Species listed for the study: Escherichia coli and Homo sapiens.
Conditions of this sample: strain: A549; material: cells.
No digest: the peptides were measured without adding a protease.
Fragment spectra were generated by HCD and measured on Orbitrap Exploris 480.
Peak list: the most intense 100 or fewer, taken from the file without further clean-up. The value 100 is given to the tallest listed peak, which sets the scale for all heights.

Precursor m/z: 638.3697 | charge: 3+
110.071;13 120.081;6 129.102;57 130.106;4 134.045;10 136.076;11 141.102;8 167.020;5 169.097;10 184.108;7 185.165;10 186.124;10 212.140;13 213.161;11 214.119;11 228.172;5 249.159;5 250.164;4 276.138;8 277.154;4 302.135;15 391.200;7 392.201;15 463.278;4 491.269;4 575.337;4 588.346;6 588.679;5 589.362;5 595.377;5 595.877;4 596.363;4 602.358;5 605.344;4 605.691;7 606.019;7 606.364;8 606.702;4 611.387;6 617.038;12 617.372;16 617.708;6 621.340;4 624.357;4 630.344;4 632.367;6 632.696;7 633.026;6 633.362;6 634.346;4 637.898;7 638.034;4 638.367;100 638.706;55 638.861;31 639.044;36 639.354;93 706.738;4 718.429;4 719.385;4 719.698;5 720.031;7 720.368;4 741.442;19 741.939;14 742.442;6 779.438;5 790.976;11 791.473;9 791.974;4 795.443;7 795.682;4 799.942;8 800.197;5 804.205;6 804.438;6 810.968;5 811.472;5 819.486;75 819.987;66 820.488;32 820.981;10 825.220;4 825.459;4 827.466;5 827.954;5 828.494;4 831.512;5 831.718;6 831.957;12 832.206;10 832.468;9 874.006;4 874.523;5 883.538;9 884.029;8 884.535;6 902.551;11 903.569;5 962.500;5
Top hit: M(+15.99)KGVGTRHKALIRIMVS - firm
Mods: oxidation on M1 | Elemental formula: C82H149N27O21S2 | Matched intensity: 48% | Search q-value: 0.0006 | Source protein: Annexin A1 (ANXA1, P04083) | Observed mass: 1912.087 Da | Order not shown by the fragments: G5-K9, R13-S17
Assignments:
p³⁺ 638.367
y15²⁺ 819.486
y15²⁺ M+1 819.987
p³⁺ M+1 638.706
p³⁺ M+2 639.044
y15²⁺ M+2 820.488
y13²⁺ 741.442
p-CH4SO³⁺ M+1 617.372
y13²⁺ M+1 741.939
H immonium 110.071
b2-CH4SO 212.140
p-CH4SO³⁺ 617.038
y14²⁺ 790.976
y8 902.551
internal GVG 214.119
y16²⁺ 883.538
y14²⁺ M+1 791.473
b2 276.138
p-H2O³⁺ 632.367
p-CH4SO³⁺ M+2 617.708
y13²⁺ M+2 742.442
y15-NH3²⁺ 810.968
y16-H2O²⁺ 874.523
y7 831.512
y15-NH3²⁺ M+1 811.472
y16³⁺ 589.362
y5 605.344
y6 718.429
y14²⁺ M+2 791.974